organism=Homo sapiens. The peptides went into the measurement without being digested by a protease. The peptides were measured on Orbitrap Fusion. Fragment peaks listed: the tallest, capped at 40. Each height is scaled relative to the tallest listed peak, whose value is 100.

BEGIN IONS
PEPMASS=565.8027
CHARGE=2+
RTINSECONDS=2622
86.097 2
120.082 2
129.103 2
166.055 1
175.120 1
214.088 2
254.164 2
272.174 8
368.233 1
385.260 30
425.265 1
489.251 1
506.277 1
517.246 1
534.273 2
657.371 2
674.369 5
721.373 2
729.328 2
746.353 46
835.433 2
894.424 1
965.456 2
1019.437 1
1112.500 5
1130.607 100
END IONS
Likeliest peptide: RTFEPDPRL [probable, 90%]
Modifications: none | Chemical formula: C50H79N15O15 | Error: +2.5 ppm | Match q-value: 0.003 | Source protein: Mitogen-activated protein kinase kinase kinase 6 (MAP3K6, O95382) | Observed mass: 1129.591 Da
Peak labels:
385.260 → y3 +PRL
534.273 → b4
746.353 → b6 +PD
368.233 → y3-17
517.246 → b4-17
729.328 → b6-17
86.097 → L/I immonium
120.082 → F immonium